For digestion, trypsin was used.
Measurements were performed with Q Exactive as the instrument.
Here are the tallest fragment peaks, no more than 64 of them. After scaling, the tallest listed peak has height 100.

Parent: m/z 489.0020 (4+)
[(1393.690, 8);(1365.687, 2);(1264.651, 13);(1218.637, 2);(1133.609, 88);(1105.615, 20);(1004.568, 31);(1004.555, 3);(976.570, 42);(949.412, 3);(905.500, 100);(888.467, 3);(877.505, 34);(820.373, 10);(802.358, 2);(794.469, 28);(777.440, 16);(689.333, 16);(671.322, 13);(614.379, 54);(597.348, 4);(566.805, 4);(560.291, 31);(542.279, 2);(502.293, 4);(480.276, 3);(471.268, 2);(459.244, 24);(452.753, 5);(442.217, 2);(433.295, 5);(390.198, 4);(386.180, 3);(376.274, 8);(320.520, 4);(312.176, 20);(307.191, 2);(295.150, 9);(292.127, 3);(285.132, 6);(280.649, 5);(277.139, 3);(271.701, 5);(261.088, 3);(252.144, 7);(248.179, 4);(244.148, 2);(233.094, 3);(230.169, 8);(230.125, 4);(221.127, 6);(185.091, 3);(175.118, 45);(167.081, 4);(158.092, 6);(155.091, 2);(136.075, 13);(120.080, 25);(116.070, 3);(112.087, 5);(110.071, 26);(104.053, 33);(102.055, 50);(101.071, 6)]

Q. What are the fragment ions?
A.
ion	m/z
y1	175.118
y2	312.176
y3	459.244
y3^2	230.125
y4	560.291
y4^2	280.649
y5	689.333
y6	820.373
y7	949.412
b3	614.379
b4	777.440
b5	905.500
b6	1004.568
b7	1133.609
b8	1264.651
b9	1393.690
y1-NH3	158.092
y2-NH3	295.150
y3-NH3	442.217
y4-H2O	542.279
y5-H2O	671.322
y6-H2O	802.358
b3-NH3	597.348
b5-NH3	888.467
a5	877.505
a6	976.570
a7	1105.615
int(EM-CO)	233.094
int(EM)	261.088
int(FH)	285.132
int(YQ)	292.127
int(TFH)	386.180
imm(Q)	101.071
imm(E)	102.055
imm(M)	104.053
imm(H)	110.071
imm(R-NH3)	112.087
imm(F)	120.080
imm(Y)	136.075
intact tag	230.169

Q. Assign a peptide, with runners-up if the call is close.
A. (+229.16)-RLDYQVEMETFHR - firm, 99%

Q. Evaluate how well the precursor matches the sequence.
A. The error is +0.6 ppm, given a calculated m/z of 489.0017.

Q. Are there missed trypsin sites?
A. Cleavage did not occur after R1; the total is 1.

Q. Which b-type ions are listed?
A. b3, b4, b5, b6, b7, b8 and b9.

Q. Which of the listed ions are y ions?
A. y1, y2, y3, y4, y5, y6 and y7.